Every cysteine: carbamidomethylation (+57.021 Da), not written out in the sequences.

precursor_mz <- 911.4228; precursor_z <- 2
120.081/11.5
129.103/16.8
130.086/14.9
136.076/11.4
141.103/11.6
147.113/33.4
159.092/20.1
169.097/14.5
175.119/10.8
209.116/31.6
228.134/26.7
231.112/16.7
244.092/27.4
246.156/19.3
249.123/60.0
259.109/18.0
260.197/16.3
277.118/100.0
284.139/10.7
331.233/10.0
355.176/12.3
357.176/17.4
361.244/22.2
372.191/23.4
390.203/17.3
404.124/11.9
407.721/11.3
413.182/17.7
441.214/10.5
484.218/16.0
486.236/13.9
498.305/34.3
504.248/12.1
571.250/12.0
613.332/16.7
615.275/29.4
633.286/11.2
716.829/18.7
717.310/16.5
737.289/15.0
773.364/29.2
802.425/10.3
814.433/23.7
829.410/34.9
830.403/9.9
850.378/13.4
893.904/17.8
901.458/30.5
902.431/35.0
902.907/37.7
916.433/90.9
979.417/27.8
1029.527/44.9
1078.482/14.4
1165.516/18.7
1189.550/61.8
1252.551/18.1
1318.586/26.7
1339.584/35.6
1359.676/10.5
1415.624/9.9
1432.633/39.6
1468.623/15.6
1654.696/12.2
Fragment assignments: y1 +K 147.113, y2 +I 260.197, y3 +T 361.244, y4 +H 498.305, y5 +D 613.332, y7 +SE 829.410, y8 +S 916.433, y9 +L 1029.527, y10 +C 1189.550, y11 +E 1318.586, y12 +N 1432.633, y12 2+ 716.829, y13 2+ +L 773.364, b2 +EF 277.118, b3 +L 390.203, b4 +N 504.248, b5 +E 633.286, y1-H2O 129.103, y1-NH3 130.086, y12-NH3 1415.624, b2-H2O 259.109, b3-H2O 372.191, b4-H2O 486.236, b5-H2O 615.275, a2 249.123, precursor-NH3 2+ 902.907, int(LN) 228.134, int(NE) 244.092, int(LNE) 357.176, int(NEC) 404.124, Imm-F 120.081
Best candidate: EFLNECLSSEDHTIK - confident, 99%
Molecular formula: C77H120N20O29S
Calculated mass: 1820.8251 Da
Precursor error: +3.3 ppm
Explained intensity: 62%
Bond coverage: 12 of 14
Precursor neutral mass: 1820.831 Da
Order taken from the database: E1-F2, S9-E10

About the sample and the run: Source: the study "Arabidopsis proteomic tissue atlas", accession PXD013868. Sample: Arabidopsis thaliana. Sample conditions: strain: Columbia-0; genotype: wild type. The protease used was trypsin. Instrument used: Q Exactive HF. Fragmentation used: HCD.